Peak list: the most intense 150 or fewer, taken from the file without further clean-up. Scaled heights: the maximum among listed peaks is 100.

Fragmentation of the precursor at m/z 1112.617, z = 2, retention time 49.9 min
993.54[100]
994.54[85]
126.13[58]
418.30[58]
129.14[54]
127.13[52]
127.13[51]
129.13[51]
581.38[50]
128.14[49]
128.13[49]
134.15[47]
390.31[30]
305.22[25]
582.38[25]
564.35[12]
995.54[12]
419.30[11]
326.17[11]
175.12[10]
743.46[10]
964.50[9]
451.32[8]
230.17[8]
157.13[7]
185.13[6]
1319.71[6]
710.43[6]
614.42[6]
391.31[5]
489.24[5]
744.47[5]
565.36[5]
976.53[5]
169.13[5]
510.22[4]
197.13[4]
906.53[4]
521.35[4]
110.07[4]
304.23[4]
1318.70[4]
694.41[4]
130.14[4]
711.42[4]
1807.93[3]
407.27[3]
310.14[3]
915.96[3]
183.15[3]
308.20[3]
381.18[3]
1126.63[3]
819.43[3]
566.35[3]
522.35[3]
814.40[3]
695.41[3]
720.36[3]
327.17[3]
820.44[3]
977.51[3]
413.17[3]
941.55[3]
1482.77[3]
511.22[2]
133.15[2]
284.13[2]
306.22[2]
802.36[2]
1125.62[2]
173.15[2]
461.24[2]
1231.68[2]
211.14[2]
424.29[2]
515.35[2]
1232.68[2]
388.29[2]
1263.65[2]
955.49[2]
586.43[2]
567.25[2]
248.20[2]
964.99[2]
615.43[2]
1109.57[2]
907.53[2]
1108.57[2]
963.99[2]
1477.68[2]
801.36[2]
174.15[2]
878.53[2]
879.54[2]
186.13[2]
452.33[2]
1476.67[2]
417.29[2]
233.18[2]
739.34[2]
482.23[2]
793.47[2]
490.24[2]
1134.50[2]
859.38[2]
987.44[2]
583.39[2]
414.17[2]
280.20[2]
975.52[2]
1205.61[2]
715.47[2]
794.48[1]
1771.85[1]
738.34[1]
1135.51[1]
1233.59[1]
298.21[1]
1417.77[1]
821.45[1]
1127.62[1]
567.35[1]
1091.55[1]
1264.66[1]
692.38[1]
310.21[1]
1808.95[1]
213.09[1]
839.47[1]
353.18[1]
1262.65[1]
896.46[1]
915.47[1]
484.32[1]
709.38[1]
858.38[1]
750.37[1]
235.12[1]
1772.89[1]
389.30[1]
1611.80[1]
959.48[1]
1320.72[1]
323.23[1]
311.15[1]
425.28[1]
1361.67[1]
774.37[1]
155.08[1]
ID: (+304.21)-LPVEYPLDPGEEPPIVR (almost certain)
PTMs: a TMTpro tag on the N-terminus
Molecular formula: C97[13C]7H163N21[15N]2O30
Theoretical neutral mass: 2223.2112 Da
Matched intensity: 83%
Cleavages seen: 12 of 16
Residues whose order the peaks leave open: P6-L7, P9-G10, P14-V16
Fragment assignments:
y1	175.12
y4	484.32
y5	581.38
y6	710.43
y7	839.47
y9	993.54
y10	1108.57
y12	1318.70
b1	418.30
b2	515.35
b3	614.42
b4	743.46
b5	906.53
b8	1231.68
y5-NH3	564.35
y9-H2O	975.52
y10-NH3	1091.55
a1	390.31
a3	586.43
a4	715.47
a5	878.53
int. PG	155.08
int. PV-CO	169.13
int. PL-CO	183.15
int. PV	197.13
int. PL	211.14
int. DP	213.09
int. PGE	284.13
int. PPI	308.20
int. PIV	310.21
int. PVE	326.17
int. PPIV	407.27
int. PGEE	413.17
int. PVEY	489.24
int. PGEEP	510.22
cleaved tag	305.22
tag reporter	126.13
tag reporter	127.13
tag reporter	127.13
tag reporter	128.13
tag reporter	128.14
tag reporter	129.13
tag reporter	129.14
tag reporter	130.14
tag reporter	133.15
tag reporter	134.15
cleaved tag+i	306.22
int. PVE+i	327.17
a1+i	391.31
int. PGEE+i	414.17
b1+i	419.30
int. PVEY+i	490.24
int. PGEEP+i	511.22
y5-NH3+i	565.36
y5+i	582.38
y5+2i	583.39
b3+i	615.43
a5+i	879.54
b5+i	907.53
y9+i	994.54
y9+2i	995.54
y10+i	1109.57
b8+i	1232.68
y12+i	1319.71
y12+2i	1320.72

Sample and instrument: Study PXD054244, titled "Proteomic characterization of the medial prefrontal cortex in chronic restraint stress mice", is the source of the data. The specimen is from Mus musculus. Sample conditions: material: medial prefrontal cortex. The digestion used trypsin. Spectra from Orbitrap Fusion Lumos.